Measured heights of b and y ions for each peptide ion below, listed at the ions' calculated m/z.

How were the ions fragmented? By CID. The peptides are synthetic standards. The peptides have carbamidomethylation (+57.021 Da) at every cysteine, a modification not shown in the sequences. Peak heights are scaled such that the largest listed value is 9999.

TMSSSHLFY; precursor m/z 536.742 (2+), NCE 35
<peaks>
182.081	2402 (y1)
233.095	2380 (b2)
316.129	9 (b6++)
320.127	270 (b3)
329.150	1032 (y2)
372.671	105 (b7++)
377.182	12 (y6++)
407.159	70 (b4)
420.698	197 (y7++)
442.234	202 (y3)
446.205	2206 (b8++)
486.218	249 (y8++)
494.192	112 (b5)
579.293	131 (y4)
631.250	278 (b6)
666.325	248 (y5)
744.334	1185 (b7)
753.357	1238 (y6)
840.389	9999 (y7)
891.403	6254 (b8)
971.429	30 (y8)
</peaks>

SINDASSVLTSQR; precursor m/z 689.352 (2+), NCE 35
<peaks>
201.123	131 (b2)
303.178	1271 (y2)
315.166	346 (b3)
352.208	20 (y6++)
390.210	4973 (y3)
430.193	861 (b4)
439.241	226 (y8++)
474.759	322 (y9++)
491.257	8285 (y4)
501.230	1721 (b5)
532.273	599 (y10++)
588.262	1346 (b6)
589.294	2771 (y11++)
604.341	9999 (y5)
675.294	1054 (b7)
703.410	2120 (y6)
774.363	2230 (b8)
790.442	4401 (y7)
877.474	6664 (y8)
887.447	2392 (b9)
948.511	2392 (y9)
988.495	2297 (b10)
1063.538	1667 (y10)
1075.527	472 (b11)
1177.581	1681 (y11)
1203.585	333 (b12)
</peaks>

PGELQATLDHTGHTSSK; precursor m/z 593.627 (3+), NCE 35
<peaks>
234.145	320 (y2)
280.145	35 (y5++)
284.124	1763 (b3)
321.177	561 (y3)
359.180	150 (y7++)
397.208	1639 (b4)
422.225	823 (y4)
427.709	3029 (y8++)
485.223	601 (y9++)
525.267	895 (b5)
531.764	1410 (b10++)
541.765	881 (y10++)
559.283	884 (y5)
582.288	3056 (b11++)
596.304	198 (b6)
610.799	198 (b12++)
616.305	1852 (y6)
627.807	2849 (y12++)
679.328	1201 (b13++)
691.837	3034 (y13++)
697.352	447 (b7)
717.353	1865 (y7)
729.852	480 (b14++)
748.379	4748 (y14++)
773.368	836 (b15++)
810.436	261 (b8)
812.900	4013 (y15++)
816.884	847 (b16++)
841.411	9999 (y16++)
854.411	928 (y8)
925.463	2639 (b9)
969.438	514 (y9)
1062.521	133 (b10)
1082.522	167 (y10)
1163.569	40 (b11)
1183.570	123 (y11)
1220.591	67 (b12)
1254.607	103 (y12)
1495.750	7 (y14)
</peaks>

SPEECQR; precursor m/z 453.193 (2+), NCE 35
<peaks>
175.119	1560 (y1)
185.092	1819 (b2)
303.178	1692 (y2)
314.135	1852 (b3)
361.150	1055 (y5++)
409.677	9999 (y6++)
443.177	1732 (b4)
463.208	3047 (y3)
592.251	5371 (y4)
603.208	351 (b5)
721.293	5663 (y5)
731.266	889 (b6)
818.346	139 (y6)
</peaks>

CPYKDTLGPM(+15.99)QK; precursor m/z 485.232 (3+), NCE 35
<peaks>
147.113	188 (y1)
258.091	596 (b2)
260.133	1071 (y4++)
275.128	118 (b4++)
275.171	118 (y2)
288.644	2235 (y5++)
332.642	306 (b5++)
345.186	607 (y6++)
383.165	785 (b6++)
395.710	353 (y7++)
422.207	1100 (y3)
439.707	3044 (b7++)
453.223	623 (y8++)
468.218	1990 (b8++)
517.271	305 (y9++)
519.260	4519 (y4)
549.249	384 (b4)
576.281	9999 (y5)
590.262	633 (b10++)
598.803	1896 (y10++)
647.329	2187 (y11++)
654.292	518 (b11++)
664.276	745 (b5)
689.365	760 (y6)
765.324	538 (b6)
790.413	208 (y7)
878.408	772 (b7)
905.440	99 (y8)
935.429	248 (b8)
1179.517	29 (b10)
</peaks>

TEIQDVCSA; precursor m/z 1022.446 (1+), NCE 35
<peaks>
337.118	194 (y3)
344.182	379 (b3)
436.186	130 (y4)
472.240	719 (b4)
551.213	793 (y5)
587.267	1979 (b5)
679.272	1831 (y6)
686.336	9999 (b6)
792.356	2268 (y7)
846.366	5483 (b7)
921.398	30 (y8)
933.398	4599 (b8)
</peaks>

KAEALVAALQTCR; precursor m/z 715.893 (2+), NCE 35
<peaks>
200.139	27 (b2)
306.689	11 (b6++)
329.182	474 (b3)
335.150	287 (y2)
342.208	1387 (b7++)
400.219	569 (b4)
410.211	107 (y7++)
434.269	102 (b9++)
436.197	1200 (y3)
498.298	135 (b10++)
513.303	2275 (b5)
516.287	61 (y9++)
551.805	62 (y10++)
564.256	2361 (y4)
612.372	3662 (b6)
616.327	666 (y11++)
677.340	3142 (y5)
683.409	2590 (b7)
748.377	5185 (y6)
754.446	1677 (b8)
819.414	9999 (y7)
867.530	1651 (b9)
918.483	7026 (y8)
995.588	856 (b10)
1031.567	2328 (y9)
1096.636	383 (b11)
1102.604	1578 (y10)
1231.646	1442 (y11)
1256.667	330 (b12)
1302.683	1398 (y12)
</peaks>

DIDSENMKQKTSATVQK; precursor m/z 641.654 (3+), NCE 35
<peaks>
187.624	5 (y3++)
229.118	556 (b2)
238.147	4 (y4++)
273.666	10 (y5++)
275.171	202 (y2)
317.182	27 (y6++)
344.145	425 (b3)
367.706	97 (y7++)
374.240	151 (y3)
431.177	298 (b4)
431.753	298 (y8++)
467.203	21 (b8++)
475.287	345 (y4)
495.783	87 (y9++)
546.325	490 (y5)
559.830	755 (y10++)
560.220	839 (b5)
595.280	287 (b10++)
625.350	476 (y11++)
633.357	830 (y6)
645.803	278 (b11++)
674.263	499 (b6)
682.372	854 (y12++)
689.319	161 (b12++)
734.404	2023 (y7)
746.893	617 (y13++)
775.362	587 (b14++)
790.409	5444 (y14++)
805.303	404 (b7)
824.896	299 (b15++)
847.923	9999 (y15++)
862.499	379 (y8)
888.925	928 (b16++)
904.465	46 (y16++)
933.398	118 (b8)
990.558	227 (y9)
1061.457	377 (b9)
1118.653	77 (y10)
1189.552	154 (b10)
1249.693	14 (y11)
1290.599	9 (b11)
1377.631	2 (b12)
1448.669	5 (b13)
1549.716	8 (b14)
</peaks>

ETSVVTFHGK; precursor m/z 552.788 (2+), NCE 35
<peaks>
204.134	1004 (y2)
231.098	764 (b2)
295.158	36 (y5++)
318.130	408 (b3)
341.193	1127 (y3)
344.692	458 (y6++)
394.227	237 (y7++)
417.198	1562 (b4)
437.743	4880 (y8++)
451.224	914 (b8++)
479.735	694 (b9++)
488.262	5395 (y4)
488.267	5395 (y9++)
516.266	1586 (b5)
589.309	9340 (y5)
617.314	425 (b6)
688.378	9999 (y6)
764.383	225 (b7)
787.446	1653 (y7)
874.478	3735 (y8)
901.441	2131 (b8)
958.463	975 (b9)
975.526	938 (y9)
</peaks>